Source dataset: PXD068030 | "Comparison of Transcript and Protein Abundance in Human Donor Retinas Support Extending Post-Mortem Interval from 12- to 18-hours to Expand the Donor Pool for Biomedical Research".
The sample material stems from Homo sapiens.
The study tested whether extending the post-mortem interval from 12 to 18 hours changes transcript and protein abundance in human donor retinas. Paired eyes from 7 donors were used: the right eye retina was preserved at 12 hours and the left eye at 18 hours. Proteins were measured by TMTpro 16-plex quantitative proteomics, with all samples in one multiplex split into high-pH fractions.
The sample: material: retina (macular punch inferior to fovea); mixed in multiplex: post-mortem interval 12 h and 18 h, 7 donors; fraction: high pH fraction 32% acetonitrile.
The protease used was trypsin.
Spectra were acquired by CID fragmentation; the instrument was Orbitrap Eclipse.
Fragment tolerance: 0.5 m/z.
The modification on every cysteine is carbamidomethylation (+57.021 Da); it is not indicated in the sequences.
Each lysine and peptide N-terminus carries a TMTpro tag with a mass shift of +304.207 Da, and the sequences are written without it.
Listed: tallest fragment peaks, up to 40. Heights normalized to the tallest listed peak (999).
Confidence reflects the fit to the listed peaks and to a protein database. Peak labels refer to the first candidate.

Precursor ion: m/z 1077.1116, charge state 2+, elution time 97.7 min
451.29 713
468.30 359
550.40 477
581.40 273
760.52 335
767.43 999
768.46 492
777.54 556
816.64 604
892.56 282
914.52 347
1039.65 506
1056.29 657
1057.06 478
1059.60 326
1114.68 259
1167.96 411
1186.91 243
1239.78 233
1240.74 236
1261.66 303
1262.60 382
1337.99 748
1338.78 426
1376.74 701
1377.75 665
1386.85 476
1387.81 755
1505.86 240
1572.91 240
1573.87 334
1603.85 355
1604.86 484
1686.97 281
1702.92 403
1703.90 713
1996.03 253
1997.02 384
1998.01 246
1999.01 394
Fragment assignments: 451.29 (y1+), 550.40 (y2+), 777.54 (y4+), 892.56 (y5+), 1039.65 (y6+), 1239.78 (y8+), 1386.85 (y9+), 1572.91 (y11+), 468.30 (b1+), 581.40 (b2+), 767.43 (b4+), 914.52 (b5+), 1114.68 (b7+), 1261.66 (b8+), 1376.74 (b9+), 1603.85 (b11+), 1702.92 (b12+), 760.52 (y4-NH3+), 768.46 (b4+ isotope), 1377.75 (b9+ isotope)
ID: YIADFSLFDQVVK
How sure: almost certain, 99%
Mass error: +1.0 ppm
Share of listed intensity explained: 51%
Backbone bonds with an ion: 9 of 12
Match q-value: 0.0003
From protein: ATP-sensitive inward rectifier potassium channel 10 (KCNJ10, P78508)
Organism: Homo sapiens
Residues whose order the peaks leave open: A3-D4, S6-L7, Q10-V11